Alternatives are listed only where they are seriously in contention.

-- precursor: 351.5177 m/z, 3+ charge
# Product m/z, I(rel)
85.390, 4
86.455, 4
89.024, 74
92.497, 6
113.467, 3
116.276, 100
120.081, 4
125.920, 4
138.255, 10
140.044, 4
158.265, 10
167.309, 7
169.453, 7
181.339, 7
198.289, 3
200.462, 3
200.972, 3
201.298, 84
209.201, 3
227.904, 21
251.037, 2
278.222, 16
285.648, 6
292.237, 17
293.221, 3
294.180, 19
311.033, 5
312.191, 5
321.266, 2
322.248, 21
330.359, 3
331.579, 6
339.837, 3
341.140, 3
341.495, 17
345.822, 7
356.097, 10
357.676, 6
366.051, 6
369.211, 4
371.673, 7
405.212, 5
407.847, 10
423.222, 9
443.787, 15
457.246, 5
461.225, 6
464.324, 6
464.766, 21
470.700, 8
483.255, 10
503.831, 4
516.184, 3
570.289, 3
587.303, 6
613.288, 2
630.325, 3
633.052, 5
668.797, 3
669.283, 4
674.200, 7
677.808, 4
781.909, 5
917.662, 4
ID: LPTGNFEFK
Match probability: 0.90
Mods: none; Error: -2.4 ppm; Explained intensity: 11%
Peak annotations: {"y2 +FK": 294.180, "y3 +E": 423.222, "y4 +F": 570.289, "y4 2+": 285.648, "b3 +LPT": 312.191, "b4 +G": 369.211, "b5 +N": 483.255, "b6 +F": 630.325, "y3-H2O": 405.212, "y8-H2O 2+": 461.225, "imm(F)": 120.081}

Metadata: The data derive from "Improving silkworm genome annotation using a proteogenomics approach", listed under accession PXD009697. The sample was taken from Bombyx mori. Digestion of the proteins employed trypsin. Acquired on LTQ Orbitrap.